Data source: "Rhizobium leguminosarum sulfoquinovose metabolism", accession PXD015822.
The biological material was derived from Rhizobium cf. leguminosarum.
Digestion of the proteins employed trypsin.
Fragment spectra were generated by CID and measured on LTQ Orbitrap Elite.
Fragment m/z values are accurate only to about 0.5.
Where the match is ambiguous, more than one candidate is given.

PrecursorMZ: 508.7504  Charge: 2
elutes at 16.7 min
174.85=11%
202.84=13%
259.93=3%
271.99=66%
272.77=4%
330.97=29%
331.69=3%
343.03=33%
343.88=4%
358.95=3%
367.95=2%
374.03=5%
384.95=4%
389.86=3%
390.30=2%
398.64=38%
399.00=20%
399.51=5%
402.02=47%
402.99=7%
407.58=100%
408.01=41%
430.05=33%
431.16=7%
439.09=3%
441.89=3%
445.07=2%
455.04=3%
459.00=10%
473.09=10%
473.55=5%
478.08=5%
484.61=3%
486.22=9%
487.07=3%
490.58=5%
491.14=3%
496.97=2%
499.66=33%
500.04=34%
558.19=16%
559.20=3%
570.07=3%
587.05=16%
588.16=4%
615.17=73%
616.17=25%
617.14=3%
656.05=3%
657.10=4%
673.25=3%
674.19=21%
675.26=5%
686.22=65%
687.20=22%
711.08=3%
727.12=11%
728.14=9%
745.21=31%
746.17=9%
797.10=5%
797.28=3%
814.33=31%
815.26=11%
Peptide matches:
* AMQAGQSAPR (0.99)
PTMs: none
Chemical formula: C40H69N15O14S
Calculated mass: 1015.4869 Da
Mass error: -0.7 ppm
Bond coverage: 8 of 9
Neutral mass: 1015.486 Da
Residues whose order the peaks leave open: P9-R10
Explained peaks:
174.85=11% a2 or y1
202.84=13% b2
259.93=3% ?
271.99=66% y2
272.77=4% ?
330.97=29% b3
331.69=3% ?
343.03=33% y3
343.88=4% ?
358.95=3% ?
367.95=2% ?
374.03=5% a4
384.95=4% b4-NH3
389.86=3% ?
390.30=2% ?
398.64=38% ?
399.00=20% ?
399.51=5% ?
402.02=47% b4
402.99=7% b4 M+1
407.58=100% y8(2+)
408.01=41% ?
430.05=33% y4
431.16=7% y4 M+1
439.09=3% ?
441.89=3% ?
445.07=2% ?
455.04=3% ?
459.00=10% b5
473.09=10% y9(2+)
473.55=5% ?
478.08=5% ?
484.61=3% ?
486.22=9% ?
487.07=3% ?
490.58=5% ?
491.14=3% ?
496.97=2% ?
499.66=33% precursor-H2O(2+)
500.04=34% ?
558.19=16% y5
559.20=3% ?
570.07=3% b6-NH3
587.05=16% b6
588.16=4% b6 M+1
615.17=73% y6
616.17=25% y6 M+1
617.14=3% ?
656.05=3% b7-H2O
657.10=4% b7-NH3
673.25=3% ?
674.19=21% b7
675.26=5% b7 M+1
686.22=65% y7
687.20=22% y7 M+1
711.08=3% ?
727.12=11% b8-H2O
728.14=9% ?
745.21=31% b8
746.17=9% b8 M+1
797.10=5% ?
797.28=3% y8-NH3
814.33=31% y8
815.26=11% y8 M+1